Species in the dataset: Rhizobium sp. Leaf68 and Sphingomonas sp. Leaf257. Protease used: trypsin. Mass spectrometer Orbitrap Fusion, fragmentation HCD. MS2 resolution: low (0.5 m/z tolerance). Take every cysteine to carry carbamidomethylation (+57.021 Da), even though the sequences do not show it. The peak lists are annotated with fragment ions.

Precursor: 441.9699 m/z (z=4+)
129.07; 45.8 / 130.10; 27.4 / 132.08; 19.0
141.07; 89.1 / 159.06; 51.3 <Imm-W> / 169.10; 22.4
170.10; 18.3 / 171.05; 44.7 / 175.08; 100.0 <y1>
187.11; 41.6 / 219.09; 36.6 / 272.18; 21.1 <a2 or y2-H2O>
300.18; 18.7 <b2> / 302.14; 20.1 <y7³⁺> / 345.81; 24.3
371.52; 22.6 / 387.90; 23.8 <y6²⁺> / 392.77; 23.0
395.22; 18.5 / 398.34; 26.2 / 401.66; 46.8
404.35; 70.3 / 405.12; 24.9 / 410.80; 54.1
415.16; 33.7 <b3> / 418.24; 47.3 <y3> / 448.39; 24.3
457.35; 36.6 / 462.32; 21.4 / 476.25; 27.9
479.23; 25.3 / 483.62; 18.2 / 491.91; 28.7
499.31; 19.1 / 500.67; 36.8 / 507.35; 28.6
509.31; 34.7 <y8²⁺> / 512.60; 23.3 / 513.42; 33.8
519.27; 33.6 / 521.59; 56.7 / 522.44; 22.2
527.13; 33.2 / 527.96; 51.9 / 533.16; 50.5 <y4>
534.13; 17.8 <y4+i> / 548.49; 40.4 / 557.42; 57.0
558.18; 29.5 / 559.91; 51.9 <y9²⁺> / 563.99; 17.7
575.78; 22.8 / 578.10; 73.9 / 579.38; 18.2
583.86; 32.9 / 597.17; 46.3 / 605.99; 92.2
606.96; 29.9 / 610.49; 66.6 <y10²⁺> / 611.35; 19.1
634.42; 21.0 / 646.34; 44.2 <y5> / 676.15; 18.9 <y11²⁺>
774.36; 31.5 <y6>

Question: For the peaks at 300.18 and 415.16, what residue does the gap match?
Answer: Between the peaks lies a gap of 114.98, matching aspartate (D), for which the residue mass is 115.03.

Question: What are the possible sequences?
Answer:
* LWDMTTNEKLDKDR, 0.99

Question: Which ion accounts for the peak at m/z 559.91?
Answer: The m/z 559.91 peak is y9²⁺, meaning the last 9 residues (TNEKLDKDR), charge 2+.

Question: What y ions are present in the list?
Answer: y1, y3, y4, y5, y6, y7, y8, y9, y10 and y11.

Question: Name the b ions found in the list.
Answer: b2 and b3.